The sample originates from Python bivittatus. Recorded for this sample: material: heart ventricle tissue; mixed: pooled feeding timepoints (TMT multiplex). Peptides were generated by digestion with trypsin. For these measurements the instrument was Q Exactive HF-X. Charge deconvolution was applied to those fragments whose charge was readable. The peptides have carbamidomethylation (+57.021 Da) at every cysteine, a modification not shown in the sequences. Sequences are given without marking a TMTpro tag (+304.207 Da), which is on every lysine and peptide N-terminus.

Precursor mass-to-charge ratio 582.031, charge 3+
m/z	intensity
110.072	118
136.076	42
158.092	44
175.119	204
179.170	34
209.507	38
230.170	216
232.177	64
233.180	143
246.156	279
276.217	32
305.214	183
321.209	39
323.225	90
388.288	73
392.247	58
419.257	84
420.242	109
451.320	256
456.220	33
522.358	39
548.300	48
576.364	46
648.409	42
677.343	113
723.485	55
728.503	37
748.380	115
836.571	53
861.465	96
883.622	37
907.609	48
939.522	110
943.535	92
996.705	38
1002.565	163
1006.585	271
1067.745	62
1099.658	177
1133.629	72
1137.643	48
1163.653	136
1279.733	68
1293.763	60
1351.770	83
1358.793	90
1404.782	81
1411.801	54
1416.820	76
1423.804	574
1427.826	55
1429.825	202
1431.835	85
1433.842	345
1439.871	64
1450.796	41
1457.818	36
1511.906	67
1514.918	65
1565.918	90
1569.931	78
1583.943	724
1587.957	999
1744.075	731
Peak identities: y1 451.32, y2 883.62, y3 996.71, y4 1067.75, b1 419.26, b2 548.30, b3 677.34, b4 748.38, b5 861.47, b6 1293.76, p 1744.08, cleaved tag 305.21
What it could be:
1. NEEALKK [high]
Modified residues: only the fixed ones
Monoisotopic mass: 1743.0712 Da
Explained intensity: 21%
Backbone bonds with an ion: 6 of 6
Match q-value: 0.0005
Measured neutral mass: 1743.071 Da